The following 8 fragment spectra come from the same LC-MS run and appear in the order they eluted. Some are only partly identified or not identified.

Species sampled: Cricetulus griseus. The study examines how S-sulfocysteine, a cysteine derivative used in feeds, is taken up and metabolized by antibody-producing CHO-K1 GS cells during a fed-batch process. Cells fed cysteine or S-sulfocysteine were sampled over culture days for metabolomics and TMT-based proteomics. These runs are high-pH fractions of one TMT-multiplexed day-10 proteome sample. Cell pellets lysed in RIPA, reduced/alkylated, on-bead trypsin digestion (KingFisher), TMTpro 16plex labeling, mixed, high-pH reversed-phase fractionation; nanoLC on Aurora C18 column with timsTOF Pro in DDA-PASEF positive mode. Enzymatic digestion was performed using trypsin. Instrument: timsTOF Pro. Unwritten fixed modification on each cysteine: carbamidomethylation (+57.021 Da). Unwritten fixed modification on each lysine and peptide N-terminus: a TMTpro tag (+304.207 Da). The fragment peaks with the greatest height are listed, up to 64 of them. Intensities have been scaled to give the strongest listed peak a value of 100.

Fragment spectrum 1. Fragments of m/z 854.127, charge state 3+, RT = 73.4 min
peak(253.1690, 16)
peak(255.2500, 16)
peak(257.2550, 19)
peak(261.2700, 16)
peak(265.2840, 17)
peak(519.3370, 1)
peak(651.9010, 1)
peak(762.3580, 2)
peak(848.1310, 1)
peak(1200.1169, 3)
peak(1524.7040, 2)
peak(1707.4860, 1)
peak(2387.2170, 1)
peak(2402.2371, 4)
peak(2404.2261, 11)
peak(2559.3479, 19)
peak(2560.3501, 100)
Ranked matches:
1. AGATKPPAEECEEMK (low, 60%)
Ions assigned:
peak(253.1690, 16) (n/a)
peak(255.2500, 16) (n/a)
peak(257.2550, 19) (n/a)
peak(261.2700, 16) (n/a)
peak(265.2840, 17) (n/a)
peak(519.3370, 1) (b5^2)
peak(651.9010, 1) (b8^2)
peak(762.3580, 2) (y10^2)
peak(848.1310, 1) (precursor-H2O^3)
peak(1200.1169, 3) (n/a)
peak(1524.7040, 2) (n/a)
peak(1707.4860, 1) (n/a)
peak(2387.2170, 1) (n/a)
peak(2402.2371, 4) (n/a)
peak(2404.2261, 11) (n/a)
peak(2559.3479, 19) (n/a)
peak(2560.3501, 100) (precursor)

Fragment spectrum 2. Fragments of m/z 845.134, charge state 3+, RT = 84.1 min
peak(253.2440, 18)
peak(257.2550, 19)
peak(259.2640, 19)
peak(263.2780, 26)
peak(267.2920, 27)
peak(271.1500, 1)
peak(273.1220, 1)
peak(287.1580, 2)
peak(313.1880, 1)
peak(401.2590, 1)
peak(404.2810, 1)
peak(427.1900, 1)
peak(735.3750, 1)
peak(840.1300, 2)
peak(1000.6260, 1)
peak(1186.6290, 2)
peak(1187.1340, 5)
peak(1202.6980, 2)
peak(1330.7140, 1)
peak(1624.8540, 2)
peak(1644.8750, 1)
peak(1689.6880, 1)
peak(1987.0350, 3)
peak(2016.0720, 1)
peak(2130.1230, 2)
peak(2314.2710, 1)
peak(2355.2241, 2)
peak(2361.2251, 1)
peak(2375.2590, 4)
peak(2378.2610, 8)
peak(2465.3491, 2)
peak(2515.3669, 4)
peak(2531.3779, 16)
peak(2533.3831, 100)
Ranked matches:
1. VNLEESAGVENSPAGARPK (fairly high, 90%)
Cleavages seen: 5 of 18
Ions assigned:
peak(253.2440, 18) (n/a)
peak(257.2550, 19) (n/a)
peak(259.2640, 19) (n/a)
peak(263.2780, 26) (n/a)
peak(267.2920, 27) (n/a)
peak(271.1500, 1) (n/a)
peak(273.1220, 1) (n/a)
peak(287.1580, 2) (n/a)
peak(313.1880, 1) (n/a)
peak(401.2590, 1) (n/a)
peak(404.2810, 1) (b1)
peak(427.1900, 1) (n/a)
peak(735.3750, 1) (n/a)
peak(840.1300, 2) (n/a)
peak(1000.6260, 1) (y7)
peak(1186.6290, 2) (b9-NH3)
peak(1187.1340, 5) (n/a)
peak(1202.6980, 2) (n/a)
peak(1330.7140, 1) (y10)
peak(1624.8540, 2) (n/a)
peak(1644.8750, 1) (y14)
peak(1689.6880, 1) (n/a)
peak(1987.0350, 3) (n/a)
peak(2016.0720, 1) (y17)
peak(2130.1230, 2) (y18)
peak(2314.2710, 1) (n/a)
peak(2355.2241, 2) (n/a)
peak(2361.2251, 1) (n/a)
peak(2375.2590, 4) (n/a)
peak(2378.2610, 8) (n/a)
peak(2465.3491, 2) (n/a)
peak(2515.3669, 4) (n/a)
peak(2531.3779, 16) (n/a)
peak(2533.3831, 100) (precursor)

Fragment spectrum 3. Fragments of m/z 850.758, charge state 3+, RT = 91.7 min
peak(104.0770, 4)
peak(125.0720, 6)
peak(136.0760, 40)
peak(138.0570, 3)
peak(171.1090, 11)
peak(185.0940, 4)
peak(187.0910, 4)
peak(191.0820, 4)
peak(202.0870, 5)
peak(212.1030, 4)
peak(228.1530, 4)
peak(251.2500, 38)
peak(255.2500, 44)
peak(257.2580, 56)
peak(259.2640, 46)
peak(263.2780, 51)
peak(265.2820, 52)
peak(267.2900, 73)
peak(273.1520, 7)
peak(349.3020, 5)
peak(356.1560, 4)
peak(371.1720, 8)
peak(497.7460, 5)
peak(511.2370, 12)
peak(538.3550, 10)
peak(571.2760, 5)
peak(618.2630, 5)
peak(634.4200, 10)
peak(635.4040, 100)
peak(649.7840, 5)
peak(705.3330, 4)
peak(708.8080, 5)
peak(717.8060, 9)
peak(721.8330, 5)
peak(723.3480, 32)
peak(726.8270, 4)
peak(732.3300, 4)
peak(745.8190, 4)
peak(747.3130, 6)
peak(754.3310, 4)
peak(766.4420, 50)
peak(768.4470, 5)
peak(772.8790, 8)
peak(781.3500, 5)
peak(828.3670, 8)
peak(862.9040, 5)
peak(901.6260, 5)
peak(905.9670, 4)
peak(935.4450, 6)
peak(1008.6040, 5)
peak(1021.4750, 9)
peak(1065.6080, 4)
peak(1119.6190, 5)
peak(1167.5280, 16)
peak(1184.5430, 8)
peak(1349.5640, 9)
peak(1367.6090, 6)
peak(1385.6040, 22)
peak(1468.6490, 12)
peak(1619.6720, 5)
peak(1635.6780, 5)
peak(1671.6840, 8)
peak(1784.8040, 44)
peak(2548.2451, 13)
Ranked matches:
1. ESSDPNSYNSTGQLMPSK (fairly high, 90%)
Cleavages seen: 7 of 17
Ions assigned:
peak(104.0770, 4) (n/a)
peak(125.0720, 6) (n/a)
peak(136.0760, 40) (imm. Y)
peak(138.0570, 3) (n/a)
peak(171.1090, 11) (n/a)
peak(185.0940, 4) (n/a)
peak(187.0910, 4) (n/a)
peak(191.0820, 4) (n/a)
peak(202.0870, 5) (n/a)
peak(212.1030, 4) (n/a)
peak(228.1530, 4) (n/a)
peak(251.2500, 38) (n/a)
peak(255.2500, 44) (n/a)
peak(257.2580, 56) (n/a)
peak(259.2640, 46) (n/a)
peak(263.2780, 51) (n/a)
peak(265.2820, 52) (n/a)
peak(267.2900, 73) (n/a)
peak(273.1520, 7) (n/a)
peak(349.3020, 5) (n/a)
peak(356.1560, 4) (n/a)
peak(371.1720, 8) (n/a)
peak(497.7460, 5) (n/a)
peak(511.2370, 12) (n/a)
peak(538.3550, 10) (y2)
peak(571.2760, 5) (n/a)
peak(618.2630, 5) (n/a)
peak(634.4200, 10) (n/a)
peak(635.4040, 100) (y3)
peak(649.7840, 5) (n/a)
peak(705.3330, 4) (b4-H2O)
peak(708.8080, 5) (n/a)
peak(717.8060, 9) (n/a)
peak(721.8330, 5) (n/a)
peak(723.3480, 32) (b4)
peak(726.8270, 4) (n/a)
peak(732.3300, 4) (n/a)
peak(745.8190, 4) (n/a)
peak(747.3130, 6) (n/a)
peak(754.3310, 4) (n/a)
peak(766.4420, 50) (y4)
peak(768.4470, 5) (n/a)
peak(772.8790, 8) (n/a)
peak(781.3500, 5) (n/a)
peak(828.3670, 8) (n/a)
peak(862.9040, 5) (n/a)
peak(901.6260, 5) (n/a)
peak(905.9670, 4) (y14-NH3^2)
peak(935.4450, 6) (n/a)
peak(1008.6040, 5) (n/a)
peak(1021.4750, 9) (b7)
peak(1065.6080, 4) (n/a)
peak(1119.6190, 5) (n/a)
peak(1167.5280, 16) (b8-NH3)
peak(1184.5430, 8) (b8)
peak(1349.5640, 9) (n/a)
peak(1367.6090, 6) (b10-H2O)
peak(1385.6040, 22) (b10)
peak(1468.6490, 12) (b11-H2O)
peak(1619.6720, 5) (n/a)
peak(1635.6780, 5) (n/a)
peak(1671.6840, 8) (n/a)
peak(1784.8040, 44) (b14)
peak(2548.2451, 13) (n/a)

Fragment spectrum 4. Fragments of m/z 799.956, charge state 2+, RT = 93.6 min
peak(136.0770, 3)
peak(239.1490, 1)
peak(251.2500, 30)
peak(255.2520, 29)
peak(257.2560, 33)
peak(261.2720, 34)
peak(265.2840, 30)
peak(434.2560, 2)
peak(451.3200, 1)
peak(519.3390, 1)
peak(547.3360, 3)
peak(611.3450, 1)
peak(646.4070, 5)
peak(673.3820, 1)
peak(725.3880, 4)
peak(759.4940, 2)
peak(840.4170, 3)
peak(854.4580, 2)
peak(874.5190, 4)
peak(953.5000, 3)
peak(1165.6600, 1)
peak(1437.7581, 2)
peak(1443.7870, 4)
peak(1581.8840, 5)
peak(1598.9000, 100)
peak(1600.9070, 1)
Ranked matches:
1. ELVLDNCK (fairly high, 90%)
Cleavages seen: 7 of 7
Ions assigned:
peak(136.0770, 3) (n/a)
peak(239.1490, 1) (n/a)
peak(251.2500, 30) (n/a)
peak(255.2520, 29) (n/a)
peak(257.2560, 33) (n/a)
peak(261.2720, 34) (n/a)
peak(265.2840, 30) (n/a)
peak(434.2560, 2) (b1)
peak(451.3200, 1) (y1)
peak(519.3390, 1) (a2)
peak(547.3360, 3) (b2)
peak(611.3450, 1) (y2)
peak(646.4070, 5) (b3)
peak(673.3820, 1) (n/a)
peak(725.3880, 4) (y3)
peak(759.4940, 2) (b4)
peak(840.4170, 3) (y4)
peak(854.4580, 2) (n/a)
peak(874.5190, 4) (b5)
peak(953.5000, 3) (y5)
peak(1165.6600, 1) (y7)
peak(1437.7581, 2) (n/a)
peak(1443.7870, 4) (n/a)
peak(1581.8840, 5) (n/a)
peak(1598.9000, 100) (precursor)
peak(1600.9070, 1) (n/a)

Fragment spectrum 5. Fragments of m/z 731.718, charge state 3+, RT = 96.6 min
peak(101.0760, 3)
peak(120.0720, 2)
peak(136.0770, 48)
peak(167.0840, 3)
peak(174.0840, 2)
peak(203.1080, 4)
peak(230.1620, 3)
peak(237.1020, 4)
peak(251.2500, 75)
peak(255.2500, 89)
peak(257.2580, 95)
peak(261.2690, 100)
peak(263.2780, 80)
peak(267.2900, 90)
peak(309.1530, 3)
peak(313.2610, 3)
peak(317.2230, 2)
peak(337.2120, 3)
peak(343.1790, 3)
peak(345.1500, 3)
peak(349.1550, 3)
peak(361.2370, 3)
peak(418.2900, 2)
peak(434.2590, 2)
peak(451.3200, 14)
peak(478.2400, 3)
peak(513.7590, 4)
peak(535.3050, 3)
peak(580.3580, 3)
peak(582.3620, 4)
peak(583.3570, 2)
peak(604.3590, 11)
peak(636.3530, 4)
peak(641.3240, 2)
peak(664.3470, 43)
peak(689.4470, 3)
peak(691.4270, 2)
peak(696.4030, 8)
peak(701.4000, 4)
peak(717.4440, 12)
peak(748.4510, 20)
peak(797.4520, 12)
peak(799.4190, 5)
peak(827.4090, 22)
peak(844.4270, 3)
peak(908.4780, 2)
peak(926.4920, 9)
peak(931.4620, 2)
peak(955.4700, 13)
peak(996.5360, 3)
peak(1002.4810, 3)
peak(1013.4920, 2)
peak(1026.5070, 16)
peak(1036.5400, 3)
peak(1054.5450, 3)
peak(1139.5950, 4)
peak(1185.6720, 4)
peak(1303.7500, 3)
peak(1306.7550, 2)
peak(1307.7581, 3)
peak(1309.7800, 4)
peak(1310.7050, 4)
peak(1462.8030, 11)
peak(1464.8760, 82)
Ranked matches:
1. ETEYQALQETNMK (high, 99%)
Cleavages seen: 12 of 12
Ions assigned:
peak(101.0760, 3) (n/a)
peak(120.0720, 2) (n/a)
peak(136.0770, 48) (imm. Y)
peak(167.0840, 3) (n/a)
peak(174.0840, 2) (n/a)
peak(203.1080, 4) (n/a)
peak(230.1620, 3) (n/a)
peak(237.1020, 4) (n/a)
peak(251.2500, 75) (n/a)
peak(255.2500, 89) (n/a)
peak(257.2580, 95) (n/a)
peak(261.2690, 100) (n/a)
peak(263.2780, 80) (n/a)
peak(267.2900, 90) (n/a)
peak(309.1530, 3) (n/a)
peak(313.2610, 3) (n/a)
peak(317.2230, 2) (n/a)
peak(337.2120, 3) (n/a)
peak(343.1790, 3) (n/a)
peak(345.1500, 3) (n/a)
peak(349.1550, 3) (n/a)
peak(361.2370, 3) (n/a)
peak(418.2900, 2) (n/a)
peak(434.2590, 2) (b1)
peak(451.3200, 14) (y1)
peak(478.2400, 3) (n/a)
peak(513.7590, 4) (n/a)
peak(535.3050, 3) (b2)
peak(580.3580, 3) (n/a)
peak(582.3620, 4) (y2)
peak(583.3570, 2) (n/a)
peak(604.3590, 11) (n/a)
peak(636.3530, 4) (a3)
peak(641.3240, 2) (n/a)
peak(664.3470, 43) (b3)
peak(689.4470, 3) (n/a)
peak(691.4270, 2) (n/a)
peak(696.4030, 8) (y3)
peak(701.4000, 4) (n/a)
peak(717.4440, 12) (n/a)
peak(748.4510, 20) (n/a)
peak(797.4520, 12) (y4)
peak(799.4190, 5) (a4)
peak(827.4090, 22) (b4)
peak(844.4270, 3) (n/a)
peak(908.4780, 2) (y5-H2O)
peak(926.4920, 9) (y5)
peak(931.4620, 2) (n/a)
peak(955.4700, 13) (b5)
peak(996.5360, 3) (n/a)
peak(1002.4810, 3) (n/a)
peak(1013.4920, 2) (n/a)
peak(1026.5070, 16) (b6)
peak(1036.5400, 3) (y6-H2O)
peak(1054.5450, 3) (y6)
peak(1139.5950, 4) (b7)
peak(1185.6720, 4) (n/a)
peak(1303.7500, 3) (n/a)
peak(1306.7550, 2) (n/a)
peak(1307.7581, 3) (n/a)
peak(1309.7800, 4) (n/a)
peak(1310.7050, 4) (n/a)
peak(1462.8030, 11) (n/a)
peak(1464.8760, 82) (n/a)

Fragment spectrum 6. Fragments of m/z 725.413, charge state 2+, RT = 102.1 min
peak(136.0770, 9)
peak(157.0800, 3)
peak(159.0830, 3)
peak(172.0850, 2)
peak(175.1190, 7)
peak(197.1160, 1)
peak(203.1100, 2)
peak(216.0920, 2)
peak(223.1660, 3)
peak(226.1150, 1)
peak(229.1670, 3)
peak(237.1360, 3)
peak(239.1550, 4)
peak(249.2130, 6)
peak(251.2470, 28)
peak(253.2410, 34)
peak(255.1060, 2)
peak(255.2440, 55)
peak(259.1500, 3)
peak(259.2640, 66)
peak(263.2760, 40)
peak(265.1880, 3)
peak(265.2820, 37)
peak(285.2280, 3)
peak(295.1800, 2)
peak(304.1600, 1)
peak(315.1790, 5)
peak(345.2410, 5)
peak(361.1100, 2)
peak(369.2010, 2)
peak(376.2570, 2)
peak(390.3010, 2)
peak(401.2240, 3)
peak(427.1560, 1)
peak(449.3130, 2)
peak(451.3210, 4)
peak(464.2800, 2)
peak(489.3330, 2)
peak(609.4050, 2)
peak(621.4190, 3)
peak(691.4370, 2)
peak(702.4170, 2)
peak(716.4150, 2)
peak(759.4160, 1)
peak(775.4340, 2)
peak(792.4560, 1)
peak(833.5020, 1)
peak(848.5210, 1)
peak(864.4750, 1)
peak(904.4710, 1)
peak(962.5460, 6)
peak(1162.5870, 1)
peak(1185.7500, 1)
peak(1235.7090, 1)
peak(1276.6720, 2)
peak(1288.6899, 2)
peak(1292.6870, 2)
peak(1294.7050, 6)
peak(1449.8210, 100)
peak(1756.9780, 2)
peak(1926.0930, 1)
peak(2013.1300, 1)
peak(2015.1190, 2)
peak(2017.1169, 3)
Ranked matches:
1. SAGLSLLAEER (fairly high, 90%)
Cleavages seen: 3 of 10
Source protein: N-terminal Xaa-Pro-Lys N-methyltransferase 1 (Ntmt1, A0A9J7GBX8)
Ions assigned:
peak(136.0770, 9) (n/a)
peak(157.0800, 3) (n/a)
peak(159.0830, 3) (n/a)
peak(172.0850, 2) (n/a)
peak(175.1190, 7) (y1)
peak(197.1160, 1) (n/a)
peak(203.1100, 2) (n/a)
peak(216.0920, 2) (n/a)
peak(223.1660, 3) (n/a)
peak(226.1150, 1) (n/a)
peak(229.1670, 3) (n/a)
peak(237.1360, 3) (n/a)
peak(239.1550, 4) (n/a)
peak(249.2130, 6) (n/a)
peak(251.2470, 28) (n/a)
peak(253.2410, 34) (n/a)
peak(255.1060, 2) (n/a)
peak(255.2440, 55) (n/a)
peak(259.1500, 3) (n/a)
peak(259.2640, 66) (n/a)
peak(263.2760, 40) (n/a)
peak(265.1880, 3) (n/a)
peak(265.2820, 37) (n/a)
peak(285.2280, 3) (n/a)
peak(295.1800, 2) (n/a)
peak(304.1600, 1) (y2)
peak(315.1790, 5) (n/a)
peak(345.2410, 5) (n/a)
peak(361.1100, 2) (n/a)
peak(369.2010, 2) (n/a)
peak(376.2570, 2) (n/a)
peak(390.3010, 2) (n/a)
peak(401.2240, 3) (n/a)
peak(427.1560, 1) (n/a)
peak(449.3130, 2) (n/a)
peak(451.3210, 4) (n/a)
peak(464.2800, 2) (n/a)
peak(489.3330, 2) (n/a)
peak(609.4050, 2) (n/a)
peak(621.4190, 3) (n/a)
peak(691.4370, 2) (n/a)
peak(702.4170, 2) (b5-H2O)
peak(716.4150, 2) (precursor-H2O^2)
peak(759.4160, 1) (n/a)
peak(775.4340, 2) (n/a)
peak(792.4560, 1) (n/a)
peak(833.5020, 1) (b6)
peak(848.5210, 1) (n/a)
peak(864.4750, 1) (n/a)
peak(904.4710, 1) (n/a)
peak(962.5460, 6) (n/a)
peak(1162.5870, 1) (n/a)
peak(1185.7500, 1) (n/a)
peak(1235.7090, 1) (n/a)
peak(1276.6720, 2) (n/a)
peak(1288.6899, 2) (n/a)
peak(1292.6870, 2) (n/a)
peak(1294.7050, 6) (n/a)
peak(1449.8210, 100) (precursor)
peak(1756.9780, 2) (n/a)
peak(1926.0930, 1) (n/a)
peak(2013.1300, 1) (n/a)
peak(2015.1190, 2) (n/a)
peak(2017.1169, 3) (n/a)

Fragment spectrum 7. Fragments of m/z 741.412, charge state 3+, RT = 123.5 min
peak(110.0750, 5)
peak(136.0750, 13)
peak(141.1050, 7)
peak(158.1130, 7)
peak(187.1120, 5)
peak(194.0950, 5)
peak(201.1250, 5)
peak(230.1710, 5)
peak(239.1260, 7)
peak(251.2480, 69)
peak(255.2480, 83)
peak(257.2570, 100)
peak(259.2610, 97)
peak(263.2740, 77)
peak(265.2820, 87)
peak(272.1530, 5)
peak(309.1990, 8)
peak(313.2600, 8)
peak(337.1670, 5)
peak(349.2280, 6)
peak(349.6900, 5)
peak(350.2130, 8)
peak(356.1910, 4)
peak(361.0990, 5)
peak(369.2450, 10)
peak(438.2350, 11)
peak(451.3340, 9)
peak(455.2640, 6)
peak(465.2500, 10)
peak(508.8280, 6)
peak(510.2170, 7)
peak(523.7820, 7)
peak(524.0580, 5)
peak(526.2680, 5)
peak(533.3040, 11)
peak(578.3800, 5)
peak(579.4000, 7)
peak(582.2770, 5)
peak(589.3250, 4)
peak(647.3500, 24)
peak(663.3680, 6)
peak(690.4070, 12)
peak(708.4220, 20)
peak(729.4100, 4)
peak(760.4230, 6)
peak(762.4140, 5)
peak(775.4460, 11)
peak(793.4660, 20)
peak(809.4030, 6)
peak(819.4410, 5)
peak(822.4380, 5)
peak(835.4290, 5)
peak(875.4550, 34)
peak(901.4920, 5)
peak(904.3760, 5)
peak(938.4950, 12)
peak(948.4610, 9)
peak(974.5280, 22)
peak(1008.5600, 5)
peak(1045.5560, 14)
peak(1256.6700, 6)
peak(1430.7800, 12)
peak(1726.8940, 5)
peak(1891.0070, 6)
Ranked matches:
1. NNNIDVAIENIEQK (fairly high, 90%)
Cleavages seen: 7 of 13
Source protein: Leucine-rich PPR motif-containing protein, mitochondrial (Lrpprc, G3GV47)
Ions assigned:
peak(110.0750, 5) (n/a)
peak(136.0750, 13) (n/a)
peak(141.1050, 7) (n/a)
peak(158.1130, 7) (n/a)
peak(187.1120, 5) (n/a)
peak(194.0950, 5) (n/a)
peak(201.1250, 5) (n/a)
peak(230.1710, 5) (n/a)
peak(239.1260, 7) (n/a)
peak(251.2480, 69) (n/a)
peak(255.2480, 83) (n/a)
peak(257.2570, 100) (n/a)
peak(259.2610, 97) (n/a)
peak(263.2740, 77) (n/a)
peak(265.2820, 87) (n/a)
peak(272.1530, 5) (n/a)
peak(309.1990, 8) (n/a)
peak(313.2600, 8) (n/a)
peak(337.1670, 5) (n/a)
peak(349.2280, 6) (n/a)
peak(349.6900, 5) (n/a)
peak(350.2130, 8) (n/a)
peak(356.1910, 4) (n/a)
peak(361.0990, 5) (n/a)
peak(369.2450, 10) (n/a)
peak(438.2350, 11) (n/a)
peak(451.3340, 9) (n/a)
peak(455.2640, 6) (n/a)
peak(465.2500, 10) (n/a)
peak(508.8280, 6) (n/a)
peak(510.2170, 7) (n/a)
peak(523.7820, 7) (n/a)
peak(524.0580, 5) (n/a)
peak(526.2680, 5) (n/a)
peak(533.3040, 11) (b2)
peak(578.3800, 5) (n/a)
peak(579.4000, 7) (n/a)
peak(582.2770, 5) (n/a)
peak(589.3250, 4) (n/a)
peak(647.3500, 24) (b3)
peak(663.3680, 6) (n/a)
peak(690.4070, 12) (y3-H2O)
peak(708.4220, 20) (y3)
peak(729.4100, 4) (n/a)
peak(760.4230, 6) (b4)
peak(762.4140, 5) (n/a)
peak(775.4460, 11) (n/a)
peak(793.4660, 20) (n/a)
peak(809.4030, 6) (n/a)
peak(819.4410, 5) (n/a)
peak(822.4380, 5) (n/a)
peak(835.4290, 5) (n/a)
peak(875.4550, 34) (b5)
peak(901.4920, 5) (n/a)
peak(904.3760, 5) (n/a)
peak(938.4950, 12) (n/a)
peak(948.4610, 9) (n/a)
peak(974.5280, 22) (b6)
peak(1008.5600, 5) (n/a)
peak(1045.5560, 14) (b7)
peak(1256.6700, 6) (n/a)
peak(1430.7800, 12) (n/a)
peak(1726.8940, 5) (n/a)
peak(1891.0070, 6) (n/a)

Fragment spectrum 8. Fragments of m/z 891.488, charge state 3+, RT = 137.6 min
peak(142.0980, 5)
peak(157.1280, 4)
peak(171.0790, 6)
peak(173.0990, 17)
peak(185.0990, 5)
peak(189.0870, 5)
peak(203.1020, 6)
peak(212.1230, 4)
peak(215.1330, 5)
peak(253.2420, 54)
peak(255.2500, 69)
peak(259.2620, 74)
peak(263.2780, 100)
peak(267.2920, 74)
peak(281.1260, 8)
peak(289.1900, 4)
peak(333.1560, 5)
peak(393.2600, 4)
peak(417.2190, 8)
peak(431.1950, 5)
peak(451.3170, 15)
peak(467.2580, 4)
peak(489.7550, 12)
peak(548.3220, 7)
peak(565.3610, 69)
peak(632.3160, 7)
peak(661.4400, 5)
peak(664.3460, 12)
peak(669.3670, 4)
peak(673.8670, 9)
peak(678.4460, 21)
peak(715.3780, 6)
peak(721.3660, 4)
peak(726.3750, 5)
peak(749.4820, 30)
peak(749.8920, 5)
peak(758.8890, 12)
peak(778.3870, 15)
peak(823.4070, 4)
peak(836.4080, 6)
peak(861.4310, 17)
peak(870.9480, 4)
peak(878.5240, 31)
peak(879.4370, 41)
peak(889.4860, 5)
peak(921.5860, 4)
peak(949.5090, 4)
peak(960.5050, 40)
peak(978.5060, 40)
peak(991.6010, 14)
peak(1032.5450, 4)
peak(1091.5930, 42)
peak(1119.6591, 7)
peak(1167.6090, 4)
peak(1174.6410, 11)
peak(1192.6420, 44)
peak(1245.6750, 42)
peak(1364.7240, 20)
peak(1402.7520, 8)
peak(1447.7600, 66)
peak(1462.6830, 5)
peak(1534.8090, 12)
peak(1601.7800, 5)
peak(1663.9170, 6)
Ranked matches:
1. ETEGGTVLTATTSELEAINK (high, 99%)
Cleavages seen: 14 of 19
Ions assigned:
peak(142.0980, 5) (n/a)
peak(157.1280, 4) (n/a)
peak(171.0790, 6) (n/a)
peak(173.0990, 17) (n/a)
peak(185.0990, 5) (n/a)
peak(189.0870, 5) (internal TS)
peak(203.1020, 6) (internal TT)
peak(212.1230, 4) (n/a)
peak(215.1330, 5) (n/a)
peak(253.2420, 54) (n/a)
peak(255.2500, 69) (n/a)
peak(259.2620, 74) (n/a)
peak(263.2780, 100) (n/a)
peak(267.2920, 74) (n/a)
peak(281.1260, 8) (n/a)
peak(289.1900, 4) (n/a)
peak(333.1560, 5) (n/a)
peak(393.2600, 4) (n/a)
peak(417.2190, 8) (n/a)
peak(431.1950, 5) (n/a)
peak(451.3170, 15) (y1)
peak(467.2580, 4) (n/a)
peak(489.7550, 12) (n/a)
peak(548.3220, 7) (n/a)
peak(565.3610, 69) (y2)
peak(632.3160, 7) (n/a)
peak(661.4400, 5) (n/a)
peak(664.3460, 12) (b3)
peak(669.3670, 4) (n/a)
peak(673.8670, 9) (n/a)
peak(678.4460, 21) (y3)
peak(715.3780, 6) (n/a)
peak(721.3660, 4) (b4)
peak(726.3750, 5) (n/a)
peak(749.4820, 30) (y4)
peak(749.8920, 5) (n/a)
peak(758.8890, 12) (n/a)
peak(778.3870, 15) (b5)
peak(823.4070, 4) (n/a)
peak(836.4080, 6) (n/a)
peak(861.4310, 17) (b6-H2O)
peak(870.9480, 4) (n/a)
peak(878.5240, 31) (y5)
peak(879.4370, 41) (b6)
peak(889.4860, 5) (n/a)
peak(921.5860, 4) (n/a)
peak(949.5090, 4) (n/a)
peak(960.5050, 40) (n/a)
peak(978.5060, 40) (b7)
peak(991.6010, 14) (y6)
peak(1032.5450, 4) (n/a)
peak(1091.5930, 42) (b8)
peak(1119.6591, 7) (n/a)
peak(1167.6090, 4) (n/a)
peak(1174.6410, 11) (n/a)
peak(1192.6420, 44) (b9)
peak(1245.6750, 42) (b10-H2O)
peak(1364.7240, 20) (b11)
peak(1402.7520, 8) (n/a)
peak(1447.7600, 66) (b12-H2O)
peak(1462.6830, 5) (n/a)
peak(1534.8090, 12) (n/a)
peak(1601.7800, 5) (n/a)
peak(1663.9170, 6) (n/a)